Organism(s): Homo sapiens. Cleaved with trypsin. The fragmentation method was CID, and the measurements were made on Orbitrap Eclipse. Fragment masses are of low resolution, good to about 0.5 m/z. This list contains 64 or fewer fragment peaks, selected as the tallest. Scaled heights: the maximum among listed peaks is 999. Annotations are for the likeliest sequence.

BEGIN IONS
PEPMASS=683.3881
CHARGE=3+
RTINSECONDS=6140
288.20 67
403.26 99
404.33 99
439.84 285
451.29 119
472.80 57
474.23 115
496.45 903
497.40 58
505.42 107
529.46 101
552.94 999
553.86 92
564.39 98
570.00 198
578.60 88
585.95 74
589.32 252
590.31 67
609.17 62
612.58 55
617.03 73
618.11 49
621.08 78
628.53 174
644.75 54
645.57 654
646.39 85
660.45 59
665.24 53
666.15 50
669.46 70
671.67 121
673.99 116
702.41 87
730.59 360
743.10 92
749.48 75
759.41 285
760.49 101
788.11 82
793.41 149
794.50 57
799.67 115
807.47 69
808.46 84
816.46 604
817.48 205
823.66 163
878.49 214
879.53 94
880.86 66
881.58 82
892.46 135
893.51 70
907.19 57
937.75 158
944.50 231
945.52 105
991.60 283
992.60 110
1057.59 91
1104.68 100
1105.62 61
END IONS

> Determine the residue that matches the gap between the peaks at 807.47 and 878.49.
Gap: 71.02 | Match: alanine (A) | Residue mass: 71.04

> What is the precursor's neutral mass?
Subtract 1.00728 from the m/z and multiply the result by 3: 2047.142 Da.

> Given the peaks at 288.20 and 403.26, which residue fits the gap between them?
Gap 115.06: aspartate (D), residue mass 115.03.

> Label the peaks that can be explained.
288.20 = y2, 403.26 = y3, 474.23 = y4, 589.32 = y5, 702.41 = y6, 759.41 = y7, 816.46 = y8, 944.50 = y9, 472.80 = y9^2+, 1057.59 = y10, 529.46 = y10^2+, 585.95 = y11^2+, 808.46 = y15^2+, 660.45 = b3, 807.47 = b4, 878.49 = b5, 991.60 = b6, 496.45 = b6^2+, 1104.68 = b7, 552.94 = b7^2+, 617.03 = b8^2+, 645.57 = b9^2+, 673.99 = b10^2+, 730.59 = b11^2+, 788.11 = b12^2+, 823.66 = b13^2+, 937.75 = b15^2+, 590.31 = y5 M+1, 760.49 = y7 M+1, 817.48 = y8 M+1, 879.53 = b5 M+1, 945.52 = y9 M+1, 992.60 = b6 M+1, 1105.62 = b7 M+1

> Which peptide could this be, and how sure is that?
[TMTpro]-QNLFAIIQGGLDADLR
Posterior probability: 99%
Next best: nothing close

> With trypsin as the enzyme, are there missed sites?
The peptide contains none.

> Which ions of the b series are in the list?
b3, b4, b5, b6, b7, b8, b9, b10, b11, b12, b13 and b15.